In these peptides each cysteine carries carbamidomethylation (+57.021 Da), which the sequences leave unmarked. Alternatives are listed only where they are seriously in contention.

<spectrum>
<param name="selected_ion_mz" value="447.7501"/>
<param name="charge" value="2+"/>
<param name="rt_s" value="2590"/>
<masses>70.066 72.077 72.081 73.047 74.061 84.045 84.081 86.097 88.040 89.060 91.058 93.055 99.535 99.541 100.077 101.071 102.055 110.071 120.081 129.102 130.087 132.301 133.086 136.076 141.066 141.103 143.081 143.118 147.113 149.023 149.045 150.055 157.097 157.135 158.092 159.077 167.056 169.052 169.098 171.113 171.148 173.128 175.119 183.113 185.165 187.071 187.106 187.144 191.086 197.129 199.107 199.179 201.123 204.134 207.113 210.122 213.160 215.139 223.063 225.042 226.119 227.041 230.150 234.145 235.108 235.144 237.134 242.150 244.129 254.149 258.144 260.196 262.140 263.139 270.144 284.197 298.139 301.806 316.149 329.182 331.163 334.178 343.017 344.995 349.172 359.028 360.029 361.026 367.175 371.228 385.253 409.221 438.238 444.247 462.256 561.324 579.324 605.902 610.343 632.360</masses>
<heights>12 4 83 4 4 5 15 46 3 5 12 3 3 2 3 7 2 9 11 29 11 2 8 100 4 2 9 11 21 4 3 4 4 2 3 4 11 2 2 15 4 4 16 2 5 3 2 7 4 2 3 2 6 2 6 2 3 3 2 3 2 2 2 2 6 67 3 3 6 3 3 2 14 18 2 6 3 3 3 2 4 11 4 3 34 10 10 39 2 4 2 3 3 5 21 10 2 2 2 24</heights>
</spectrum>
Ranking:
  VYAVLSDK (confidence 0.99)
Chemical formula: C41H67N9O13; Calculated monoisotopic mass: 893.4858 Da; Share of listed intensity explained: 65%; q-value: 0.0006; From protein: DnaJ homolog subfamily C member 9 (Dnajc9, Q91WN1); Organism: Mus musculus; Neutral mass: 893.486 Da; Order taken from the database: V1-Y2
Peak annotations:
y1 +K	147.11
y2 +D	262.14
y3 +S	349.17
y4 +L	462.26
y5 +V	561.32
y6 +A	632.36
b2 +VY	263.14
b3 +A	334.18
y1-H2O	129.10
y1-NH3	130.09
y2-H2O	244.13
y3-H2O	331.16
y4-H2O	444.25
a2	235.14
internal AV-CO	143.12
internal AV	171.11
internal LS-CO	173.13
internal LS-H2O	183.11
internal VL-CO	185.17
internal LS	201.12
internal YA-CO	207.11
internal VL	213.16
internal YA	235.11
internal AVL	284.20
internal LSD-H2O	298.14
internal LSD	316.15
internal AVLS	371.23
imm(V)	72.08
imm(K-NH3)	84.08
imm(L/I)	86.10
imm(D)	88.04
imm(Y)	136.08

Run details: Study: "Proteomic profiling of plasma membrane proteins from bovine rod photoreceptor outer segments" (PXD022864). The study's record names Bos taurus and Mus musculus. Sample conditions: material: retina serial section; section number: 6. For digestion, trypsin was used. Acquisition: HCD on Q Exactive HF.